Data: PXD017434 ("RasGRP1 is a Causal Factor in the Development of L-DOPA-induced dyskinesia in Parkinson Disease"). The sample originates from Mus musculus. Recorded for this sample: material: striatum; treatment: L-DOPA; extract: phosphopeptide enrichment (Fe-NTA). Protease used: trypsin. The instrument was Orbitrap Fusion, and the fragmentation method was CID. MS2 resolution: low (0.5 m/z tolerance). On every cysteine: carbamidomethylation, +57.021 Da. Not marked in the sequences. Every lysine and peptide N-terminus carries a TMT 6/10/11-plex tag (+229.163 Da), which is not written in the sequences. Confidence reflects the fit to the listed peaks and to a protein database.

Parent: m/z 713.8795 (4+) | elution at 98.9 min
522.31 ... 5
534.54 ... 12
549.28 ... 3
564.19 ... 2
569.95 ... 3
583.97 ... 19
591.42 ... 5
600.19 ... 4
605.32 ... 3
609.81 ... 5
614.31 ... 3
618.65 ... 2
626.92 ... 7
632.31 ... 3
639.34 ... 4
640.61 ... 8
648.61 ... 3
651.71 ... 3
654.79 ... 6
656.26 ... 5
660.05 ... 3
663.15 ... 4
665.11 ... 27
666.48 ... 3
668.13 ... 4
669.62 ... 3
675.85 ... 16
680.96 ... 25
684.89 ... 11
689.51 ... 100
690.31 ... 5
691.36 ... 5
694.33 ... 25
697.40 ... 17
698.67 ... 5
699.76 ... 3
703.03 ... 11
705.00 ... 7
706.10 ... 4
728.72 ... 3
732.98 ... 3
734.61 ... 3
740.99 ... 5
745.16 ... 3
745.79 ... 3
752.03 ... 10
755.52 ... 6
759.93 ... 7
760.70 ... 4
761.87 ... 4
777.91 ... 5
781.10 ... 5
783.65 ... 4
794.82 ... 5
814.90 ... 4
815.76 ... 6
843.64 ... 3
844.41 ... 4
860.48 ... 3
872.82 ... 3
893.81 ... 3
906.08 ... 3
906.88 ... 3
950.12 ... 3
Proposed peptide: AKS(+79.97)ELVLAPAPAPAATHS(+79.97)PLHR (85%); or AKS(+79.97)ELVLAPAPAPAAT(+79.97)HSPLHR (15%)
The site of the modification is ambiguous.
Modifications: phosphorylation on S3 and phosphorylation on S18 | Formula: C116[13C]8H206N32[15N]2O38P2 | Monoisotopic mass: 2851.4917 Da | Intensity explained: 41% | Cleavages seen: 3 of 21 | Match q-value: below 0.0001 | Protein match: Sphingosine kinase 2 (Sphk2, Q9JIA7) | Species: Mus musculus | Precursor neutral mass: 2851.489 Da
Peaks accounted for under the best match: 689.51 = precursor-H3PO4^4 | 694.33 = y_13-H2O^2 | 583.97 = b_6^2 or y_10^2 | 675.85 = b_8^2 or b_9-H3PO4^2 | 534.54 = b_5^2 | 703.03 = y_14-H3PO4^2 | 752.03 = y_14^2 | 522.31 = y_4